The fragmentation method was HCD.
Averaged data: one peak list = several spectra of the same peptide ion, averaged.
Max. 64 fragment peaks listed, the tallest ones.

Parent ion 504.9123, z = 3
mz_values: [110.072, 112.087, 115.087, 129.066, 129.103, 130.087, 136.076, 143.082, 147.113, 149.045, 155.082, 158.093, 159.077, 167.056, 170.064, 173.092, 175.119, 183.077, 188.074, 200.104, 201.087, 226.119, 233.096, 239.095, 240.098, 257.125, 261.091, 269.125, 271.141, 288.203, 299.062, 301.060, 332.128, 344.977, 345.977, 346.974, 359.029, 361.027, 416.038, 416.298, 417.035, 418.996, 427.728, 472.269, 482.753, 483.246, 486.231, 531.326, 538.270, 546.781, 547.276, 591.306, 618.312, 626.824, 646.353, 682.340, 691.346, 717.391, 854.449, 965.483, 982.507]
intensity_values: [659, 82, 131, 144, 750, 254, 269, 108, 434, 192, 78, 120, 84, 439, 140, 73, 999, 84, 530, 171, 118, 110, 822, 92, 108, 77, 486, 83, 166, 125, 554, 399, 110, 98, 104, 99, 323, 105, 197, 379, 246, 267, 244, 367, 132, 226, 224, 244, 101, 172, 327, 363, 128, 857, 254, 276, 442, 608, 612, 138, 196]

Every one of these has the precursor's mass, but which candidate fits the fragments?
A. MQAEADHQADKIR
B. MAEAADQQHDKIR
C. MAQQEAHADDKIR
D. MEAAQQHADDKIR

D - MEAAQQHADDKIR.

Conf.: 99%
Assigned peaks: 110.07 [H immonium], 112.09 [R-NH3 immonium], 115.09 [internal AA-CO], 143.08 [internal AA], 158.09 [y1-NH3], 173.09 [internal EA-CO], 175.12 [y1], 183.08 [internal EA-H2O], 200.10 [internal AQ], 201.09 [internal EA], 233.10 [a2], 257.13 [internal QQ], 261.09 [b2], 271.14 [internal AAQ], 288.20 [y2], 332.13 [b3], 416.30 [y3], 427.73 [y7^2], 482.75 [y8-H2O^2], 483.25 [y8-NH3^2], 531.33 [y4], 546.78 [y9-H2O^2], 547.28 [y9-NH3^2], 591.31 [y10^2], 618.31 [y11-NH3^2], 626.82 [y11^2], 646.35 [y5], 682.34 [y12-H2O^2], 691.35 [y12^2], 717.39 [y6], 854.45 [y7], 965.48 [y8-NH3], 982.51 [y8]